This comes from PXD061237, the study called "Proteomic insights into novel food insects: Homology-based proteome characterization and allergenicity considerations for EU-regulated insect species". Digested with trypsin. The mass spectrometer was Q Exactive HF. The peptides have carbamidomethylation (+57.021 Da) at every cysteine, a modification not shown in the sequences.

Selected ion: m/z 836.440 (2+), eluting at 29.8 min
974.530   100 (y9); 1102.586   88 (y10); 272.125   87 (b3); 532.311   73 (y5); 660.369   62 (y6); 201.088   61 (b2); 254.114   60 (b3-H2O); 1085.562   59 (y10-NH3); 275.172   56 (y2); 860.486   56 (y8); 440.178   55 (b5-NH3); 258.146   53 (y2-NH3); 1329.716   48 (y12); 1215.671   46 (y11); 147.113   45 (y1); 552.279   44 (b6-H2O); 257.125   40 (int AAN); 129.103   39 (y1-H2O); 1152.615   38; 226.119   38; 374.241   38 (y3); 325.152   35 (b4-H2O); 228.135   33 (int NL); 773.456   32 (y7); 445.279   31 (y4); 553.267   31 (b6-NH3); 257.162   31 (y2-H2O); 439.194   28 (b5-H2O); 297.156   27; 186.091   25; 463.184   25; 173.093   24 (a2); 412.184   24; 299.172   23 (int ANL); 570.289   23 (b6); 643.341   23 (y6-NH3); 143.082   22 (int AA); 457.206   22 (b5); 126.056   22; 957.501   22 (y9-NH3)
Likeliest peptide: EAAANLQNSIQSAVQK
ID confidence: very high, 99%
PTMs: none; Theoretical neutral mass: 1670.8588 Da; Precursor neutral mass: 1670.865 Da; Stretches of unproven order: E1-A2